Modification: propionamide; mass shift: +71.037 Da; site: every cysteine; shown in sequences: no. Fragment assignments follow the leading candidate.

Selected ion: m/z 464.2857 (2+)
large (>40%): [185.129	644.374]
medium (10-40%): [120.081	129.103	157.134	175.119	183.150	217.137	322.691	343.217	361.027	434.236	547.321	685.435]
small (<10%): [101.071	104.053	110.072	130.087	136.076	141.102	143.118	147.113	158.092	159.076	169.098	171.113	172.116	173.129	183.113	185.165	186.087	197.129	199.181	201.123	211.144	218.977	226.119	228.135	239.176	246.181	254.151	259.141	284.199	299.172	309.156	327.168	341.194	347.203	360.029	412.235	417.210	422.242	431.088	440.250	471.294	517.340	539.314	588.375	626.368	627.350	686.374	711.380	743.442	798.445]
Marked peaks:
m/z 157.134: a2
m/z 158.092: y1-NH3
m/z 159.076: int(SA)
m/z 173.129: int(IS-CO)
m/z 175.119: y1
m/z 183.113: int(IS-H2O)
m/z 183.150: int(PI-CO)
m/z 185.129: b2
m/z 197.129: int(VP)
m/z 201.123: int(IS)
m/z 211.144: int(PI)
m/z 259.141: y2-NH3
m/z 284.199: b3
m/z 322.691: y6(2+)
m/z 347.203: y3
m/z 417.210: y4-NH3
m/z 434.236: y4
m/z 547.321: y5
m/z 626.368: y6-H2O
m/z 627.350: y6-NH3
m/z 644.374: y6
m/z 743.442: y7
First choice: ALVPISATR [almost certain]
Modified residues: none
Matched intensity: 61%
Observed mass: 926.557 Da

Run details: Proteins were proteolysed with trypsin. The spectra were recorded on Q Exactive.